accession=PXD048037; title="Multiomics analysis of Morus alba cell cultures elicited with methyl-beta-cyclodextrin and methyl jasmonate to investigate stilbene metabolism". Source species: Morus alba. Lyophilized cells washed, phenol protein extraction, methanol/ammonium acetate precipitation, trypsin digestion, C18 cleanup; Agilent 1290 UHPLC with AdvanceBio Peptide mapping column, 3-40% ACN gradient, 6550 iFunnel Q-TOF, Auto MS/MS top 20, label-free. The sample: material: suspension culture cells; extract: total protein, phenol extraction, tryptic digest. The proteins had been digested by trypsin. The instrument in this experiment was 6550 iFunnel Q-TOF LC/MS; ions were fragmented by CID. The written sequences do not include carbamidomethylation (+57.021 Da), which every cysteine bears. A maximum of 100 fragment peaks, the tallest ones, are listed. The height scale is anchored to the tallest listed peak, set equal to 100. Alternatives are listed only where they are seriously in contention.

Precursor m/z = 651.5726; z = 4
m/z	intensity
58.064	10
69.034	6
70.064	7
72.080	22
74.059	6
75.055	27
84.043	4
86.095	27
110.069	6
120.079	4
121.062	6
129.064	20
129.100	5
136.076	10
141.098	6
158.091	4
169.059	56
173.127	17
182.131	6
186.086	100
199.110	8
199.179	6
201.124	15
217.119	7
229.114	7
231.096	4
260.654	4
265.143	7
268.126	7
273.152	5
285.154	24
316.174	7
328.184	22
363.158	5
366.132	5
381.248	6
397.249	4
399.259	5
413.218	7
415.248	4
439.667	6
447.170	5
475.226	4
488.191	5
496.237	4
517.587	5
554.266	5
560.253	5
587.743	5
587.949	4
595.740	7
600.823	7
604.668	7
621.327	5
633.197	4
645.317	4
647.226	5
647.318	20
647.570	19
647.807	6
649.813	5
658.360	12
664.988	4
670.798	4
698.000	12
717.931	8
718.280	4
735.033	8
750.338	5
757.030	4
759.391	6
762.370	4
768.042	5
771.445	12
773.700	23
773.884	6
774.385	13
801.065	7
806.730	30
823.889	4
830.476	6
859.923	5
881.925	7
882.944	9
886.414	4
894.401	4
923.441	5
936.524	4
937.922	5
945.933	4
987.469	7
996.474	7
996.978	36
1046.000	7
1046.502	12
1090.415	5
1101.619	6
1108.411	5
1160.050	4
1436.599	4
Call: GQVDLVTETDKECEDLIFNHLK
Conf.: very strong
Molecular formula: C112H179N29O40S
Theoretical neutral mass: 2602.2585 Da
Precursor mass error: +1.1 ppm
Bonds covered: 11 of 21
Protein: Inositol-1-monophosphatase (L484_004271, W9RJH3)
Measured neutral mass: 2602.261 Da
Assignments:
| m/z | ion |
|---|---|
| 74.059 | y1++ |
| 397.249 | y3 |
| 658.360 | y5 |
| 771.445 | y6 |
| 554.266 | y13+++ |
| 587.949 | y14+++ |
| 945.933 | y15++ |
| 996.474 | y16++ |
| 1046.000 | y17++ |
| 1160.050 | y19++ |
| 773.700 | y19+++ |
| 806.730 | y20+++ |
| 186.086 | b2 |
| 285.154 | b3 |
| 129.100 | y1-H2O |
| 987.469 | y16-H2O++ |
| 169.059 | b2-NH3 |
| 268.126 | b3-NH3 |
| 496.237 | b5-NH3 |
| 649.813 | b12-NH3++ |
| 158.091 | a2 |
| 647.318 | p-NH3++++ |
| 231.096 | internal TE |
| 328.184 | internal VDL |
| 447.170 | internal TETD |
| 72.080 | V immonium |
| 84.043 | E-H2O immonium |
| 86.095 | L/I immonium |
| 110.069 | H immonium |
| 120.079 | F immonium |
| 647.570 | p-NH3++++ 13C |
| 1046.502 | y17++ 13C |